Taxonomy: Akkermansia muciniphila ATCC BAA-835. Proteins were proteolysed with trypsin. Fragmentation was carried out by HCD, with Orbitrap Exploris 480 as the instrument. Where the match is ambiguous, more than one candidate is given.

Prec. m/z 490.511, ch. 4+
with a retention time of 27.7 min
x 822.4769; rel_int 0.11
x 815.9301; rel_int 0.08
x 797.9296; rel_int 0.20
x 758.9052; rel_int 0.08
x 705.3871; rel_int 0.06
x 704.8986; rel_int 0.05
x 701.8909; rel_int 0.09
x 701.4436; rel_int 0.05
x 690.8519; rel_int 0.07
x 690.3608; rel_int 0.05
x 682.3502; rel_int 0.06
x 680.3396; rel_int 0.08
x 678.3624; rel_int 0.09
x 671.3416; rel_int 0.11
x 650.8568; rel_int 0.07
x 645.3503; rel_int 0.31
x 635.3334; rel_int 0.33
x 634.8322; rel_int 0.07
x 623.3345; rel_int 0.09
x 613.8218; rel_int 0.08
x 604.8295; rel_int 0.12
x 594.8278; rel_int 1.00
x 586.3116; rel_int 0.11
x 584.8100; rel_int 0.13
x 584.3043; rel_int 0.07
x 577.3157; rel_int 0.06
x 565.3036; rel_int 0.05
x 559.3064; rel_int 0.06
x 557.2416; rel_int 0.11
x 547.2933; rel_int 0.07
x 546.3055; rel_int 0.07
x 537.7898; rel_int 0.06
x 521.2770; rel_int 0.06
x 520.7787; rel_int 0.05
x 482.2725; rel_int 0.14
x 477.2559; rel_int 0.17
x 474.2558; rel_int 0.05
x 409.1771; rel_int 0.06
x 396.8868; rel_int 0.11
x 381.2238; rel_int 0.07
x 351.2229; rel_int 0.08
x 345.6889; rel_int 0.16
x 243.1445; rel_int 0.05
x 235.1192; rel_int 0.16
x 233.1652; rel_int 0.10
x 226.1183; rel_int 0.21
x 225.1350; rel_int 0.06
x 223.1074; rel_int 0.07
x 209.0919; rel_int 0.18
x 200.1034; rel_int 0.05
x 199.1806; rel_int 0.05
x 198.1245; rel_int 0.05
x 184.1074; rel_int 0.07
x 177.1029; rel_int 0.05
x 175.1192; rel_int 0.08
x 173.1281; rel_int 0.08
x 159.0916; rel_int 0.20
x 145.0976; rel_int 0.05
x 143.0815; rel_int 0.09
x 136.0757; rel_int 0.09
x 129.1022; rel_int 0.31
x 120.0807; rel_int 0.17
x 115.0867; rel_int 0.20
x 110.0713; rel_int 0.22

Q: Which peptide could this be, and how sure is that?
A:
1) AAWNNITPQFDKLRER, 0.99

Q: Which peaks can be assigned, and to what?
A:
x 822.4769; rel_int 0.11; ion unknown
x 815.9301; rel_int 0.08; ion y13²⁺
x 797.9296; rel_int 0.20; ion unknown
x 758.9052; rel_int 0.08; ion y12²⁺
x 705.3871; rel_int 0.06; ion unknown
x 704.8986; rel_int 0.05; ion unknown
x 701.8909; rel_int 0.09; ion y11²⁺
x 701.4436; rel_int 0.05; ion y5
x 690.8519; rel_int 0.07; ion unknown
x 690.3608; rel_int 0.05; ion unknown
x 682.3502; rel_int 0.06; ion unknown
x 680.3396; rel_int 0.08; ion unknown
x 678.3624; rel_int 0.09; ion unknown
x 671.3416; rel_int 0.11; ion unknown
x 650.8568; rel_int 0.07; ion unknown
x 645.3503; rel_int 0.31; ion y10²⁺
x 635.3334; rel_int 0.33; ion unknown
x 634.8322; rel_int 0.07; ion unknown
x 623.3345; rel_int 0.09; ion unknown
x 613.8218; rel_int 0.08; ion unknown
x 604.8295; rel_int 0.12; ion unknown
x 594.8278; rel_int 1.00; ion y9²⁺
x 586.3116; rel_int 0.11; ion y9-NH3²⁺
x 584.8100; rel_int 0.13; ion unknown
x 584.3043; rel_int 0.07; ion unknown
x 577.3157; rel_int 0.06; ion unknown
x 565.3036; rel_int 0.05; ion unknown
x 559.3064; rel_int 0.06; ion unknown
x 557.2416; rel_int 0.11; ion b5
x 547.2933; rel_int 0.07; ion unknown
x 546.3055; rel_int 0.07; ion y8²⁺
x 537.7898; rel_int 0.06; ion y8-NH3²⁺
x 521.2770; rel_int 0.06; ion unknown
x 520.7787; rel_int 0.05; ion unknown
x 482.2725; rel_int 0.14; ion y7²⁺
x 477.2559; rel_int 0.17; ion unknown
x 474.2558; rel_int 0.05; ion unknown
x 409.1771; rel_int 0.06; ion unknown
x 396.8868; rel_int 0.11; ion y9³⁺
x 381.2238; rel_int 0.07; ion unknown
x 351.2229; rel_int 0.08; ion y5²⁺
x 345.6889; rel_int 0.16; ion unknown
x 243.1445; rel_int 0.05; ion unknown
x 235.1192; rel_int 0.16; ion unknown
x 233.1652; rel_int 0.10; ion unknown
x 226.1183; rel_int 0.21; ion unknown
x 225.1350; rel_int 0.06; ion unknown
x 223.1074; rel_int 0.07; ion unknown
x 209.0919; rel_int 0.18; ion unknown
x 200.1034; rel_int 0.05; ion unknown
x 199.1806; rel_int 0.05; ion unknown
x 198.1245; rel_int 0.05; ion unknown
x 184.1074; rel_int 0.07; ion unknown
x 177.1029; rel_int 0.05; ion unknown
x 175.1192; rel_int 0.08; ion y1
x 173.1281; rel_int 0.08; ion unknown
x 159.0916; rel_int 0.20; ion immonium W
x 145.0976; rel_int 0.05; ion unknown
x 143.0815; rel_int 0.09; ion b2
x 136.0757; rel_int 0.09; ion unknown
x 129.1022; rel_int 0.31; ion unknown
x 120.0807; rel_int 0.17; ion immonium F
x 115.0867; rel_int 0.20; ion a2
x 110.0713; rel_int 0.22; ion unknown

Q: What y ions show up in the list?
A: y1, y5, y7, y8, y9, y10, y11, y12 and y13.